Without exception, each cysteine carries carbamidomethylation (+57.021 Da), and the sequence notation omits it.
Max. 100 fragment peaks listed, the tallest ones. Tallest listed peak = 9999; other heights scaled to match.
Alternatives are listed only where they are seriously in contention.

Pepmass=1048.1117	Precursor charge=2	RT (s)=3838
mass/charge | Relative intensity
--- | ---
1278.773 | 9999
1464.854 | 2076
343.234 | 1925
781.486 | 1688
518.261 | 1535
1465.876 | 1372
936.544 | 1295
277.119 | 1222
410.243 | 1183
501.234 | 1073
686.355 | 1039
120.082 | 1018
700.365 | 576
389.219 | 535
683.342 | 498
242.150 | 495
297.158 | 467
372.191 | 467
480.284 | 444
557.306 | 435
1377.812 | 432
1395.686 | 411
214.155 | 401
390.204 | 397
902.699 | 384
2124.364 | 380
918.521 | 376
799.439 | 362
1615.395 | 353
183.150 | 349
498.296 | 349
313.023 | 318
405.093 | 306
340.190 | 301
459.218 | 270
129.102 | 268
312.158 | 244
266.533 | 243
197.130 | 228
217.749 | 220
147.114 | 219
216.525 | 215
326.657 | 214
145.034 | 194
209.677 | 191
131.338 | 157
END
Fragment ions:
  147.11 y1 +K
  343.23 y3 +PV
  781.49 y7
  1278.77 y12
  1377.81 y13 +V
  1464.85 y14 +S
  242.15 b2 +QL
  389.22 b3 +F
  518.26 b4 +E
  129.10 y1-H2O
  918.52 y17-H2O^2
  372.19 b3-NH3
  501.23 b4-NH3
  700.37 b6-H2O
  799.44 b7-H2O
  214.16 a2
  197.13 internal VP
  277.12 internal FE
  390.20 internal LFE
  498.30 internal PLTSV
  120.08 imm. F
Match: QLFEISVPLTSVPELVPVK [high]
Mods: none
Monoisotopic mass: 2094.1976 Da
Explained intensity: 69%
Cleavages seen: 9 of 18
Measured neutral mass: 2094.209 Da
Order not fixed by the main ion series: Q1-L2, P8-V12, P13-V16, P17-V18

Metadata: The biological source of the sample is Homo sapiens. Enzyme used for proteolysis: trypsin. Tandem mass spectra were obtained by HCD.